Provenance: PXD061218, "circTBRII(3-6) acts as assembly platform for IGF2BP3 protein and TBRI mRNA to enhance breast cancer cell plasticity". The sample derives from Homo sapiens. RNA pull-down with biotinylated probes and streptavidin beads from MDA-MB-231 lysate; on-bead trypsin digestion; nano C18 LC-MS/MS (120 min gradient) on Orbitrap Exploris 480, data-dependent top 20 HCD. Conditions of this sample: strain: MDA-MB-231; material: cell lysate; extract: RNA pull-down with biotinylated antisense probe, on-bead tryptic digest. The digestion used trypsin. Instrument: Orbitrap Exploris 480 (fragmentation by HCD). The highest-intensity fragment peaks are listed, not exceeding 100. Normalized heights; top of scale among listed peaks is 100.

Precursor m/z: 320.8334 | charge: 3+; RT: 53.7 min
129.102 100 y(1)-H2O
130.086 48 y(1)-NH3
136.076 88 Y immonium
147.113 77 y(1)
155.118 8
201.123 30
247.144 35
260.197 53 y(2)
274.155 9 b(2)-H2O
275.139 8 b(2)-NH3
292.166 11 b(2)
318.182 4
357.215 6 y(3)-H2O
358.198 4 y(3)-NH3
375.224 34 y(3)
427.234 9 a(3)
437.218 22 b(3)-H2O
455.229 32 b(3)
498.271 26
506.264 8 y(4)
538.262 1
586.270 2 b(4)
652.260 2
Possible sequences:
1. KYYMDLK 99%
Chemical formula: C45H69N9O12S
Theoretical neutral mass: 959.4786 Da
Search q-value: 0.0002
Species: Homo sapiens
Neutral mass: 959.478 Da
Order not shown by the fragments: K1-Y2